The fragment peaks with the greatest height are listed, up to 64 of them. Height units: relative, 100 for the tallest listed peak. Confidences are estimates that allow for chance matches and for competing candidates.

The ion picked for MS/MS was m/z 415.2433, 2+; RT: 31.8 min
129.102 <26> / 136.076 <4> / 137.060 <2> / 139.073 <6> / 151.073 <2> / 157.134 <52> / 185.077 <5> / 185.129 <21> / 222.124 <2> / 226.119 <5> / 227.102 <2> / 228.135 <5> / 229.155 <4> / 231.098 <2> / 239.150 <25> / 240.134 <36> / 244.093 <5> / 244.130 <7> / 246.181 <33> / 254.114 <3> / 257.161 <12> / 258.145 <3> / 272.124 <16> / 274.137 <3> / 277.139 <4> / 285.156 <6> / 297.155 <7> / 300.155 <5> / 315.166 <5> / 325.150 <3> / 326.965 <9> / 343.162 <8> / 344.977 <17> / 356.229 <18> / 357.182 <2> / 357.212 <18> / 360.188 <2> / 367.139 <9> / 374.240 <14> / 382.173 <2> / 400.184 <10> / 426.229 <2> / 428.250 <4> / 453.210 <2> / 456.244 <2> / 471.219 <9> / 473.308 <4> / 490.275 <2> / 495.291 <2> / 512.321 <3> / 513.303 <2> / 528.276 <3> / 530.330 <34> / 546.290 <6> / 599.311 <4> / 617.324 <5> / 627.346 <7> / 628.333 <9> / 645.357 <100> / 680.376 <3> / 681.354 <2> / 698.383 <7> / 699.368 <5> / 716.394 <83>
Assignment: LADGVQKV - high
Molecular formula: C36H64N10O12; Calculated monoisotopic mass: 828.4705 Da; Mass error: +1.8 ppm; Bond coverage: 6 of 7; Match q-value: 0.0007; Organism: Homo sapiens; Precursor neutral mass: 828.472 Da; Stretches of unproven order: K7-V8
Fragment assignments: y(6) = 645.357; y(7) = 716.394; a(2) = 157.134; y(5) = 530.330; y(2) = 246.181; b(2) = 185.129; y(3)-NH3 = 357.212; y(3)-H2O = 356.229; int. DGV = 272.124; y(3) = 374.240; int. QK = 257.161; int. DGVQ = 400.184; y(6)-NH3 = 628.333; int. ADGV = 343.162; y(6)-H2O = 627.346; y(7)-H2O = 698.383; int. GVQ = 285.156; y(7)-NH3 = 699.368; int. ADG = 244.093; b(3) = 300.155; int. VQ = 228.135; y(2)-NH3 = 229.155; a(5) = 428.250; y(4) = 473.308; b(5) = 456.244; y(5)-NH3 = 513.303

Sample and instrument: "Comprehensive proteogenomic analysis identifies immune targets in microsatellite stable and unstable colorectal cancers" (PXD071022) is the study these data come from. The sample is from Homo sapiens. The sample: material: primary tumor tissue (rectum); clinical group: rectum adenocarcinoma; extract: HLA class I peptides (W6/32 immunoprecipitation). Data were acquired on peptides that had not been treated with a protease. Recorded on Orbitrap Ascend.